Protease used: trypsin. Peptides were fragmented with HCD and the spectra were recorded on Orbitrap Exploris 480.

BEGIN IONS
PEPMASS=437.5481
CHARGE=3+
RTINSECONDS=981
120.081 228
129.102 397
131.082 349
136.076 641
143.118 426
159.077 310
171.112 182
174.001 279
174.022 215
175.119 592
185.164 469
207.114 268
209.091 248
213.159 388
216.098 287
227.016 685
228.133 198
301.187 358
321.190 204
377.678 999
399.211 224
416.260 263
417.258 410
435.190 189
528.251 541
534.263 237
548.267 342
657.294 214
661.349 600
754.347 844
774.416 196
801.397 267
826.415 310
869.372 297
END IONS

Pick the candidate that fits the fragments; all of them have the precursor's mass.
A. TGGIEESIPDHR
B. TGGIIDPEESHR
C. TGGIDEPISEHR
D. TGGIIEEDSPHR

(B)
Matched ions (b and y): 4 for A, 10 for B, 5 for C and 6 for D.

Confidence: near certain, 99%
Annotated peaks: 131.082 is a2 | 143.118 is int GI-CO | 159.077 is b2 | 171.112 is int GI | 175.119 is y1 | 216.098 is b3 | 228.133 is int GGI | 377.678 is y6++ | 399.211 is y3 | 435.190 is y7++ | 528.251 is y4 | 657.294 is y5 | 754.347 is y6 | 869.372 is y7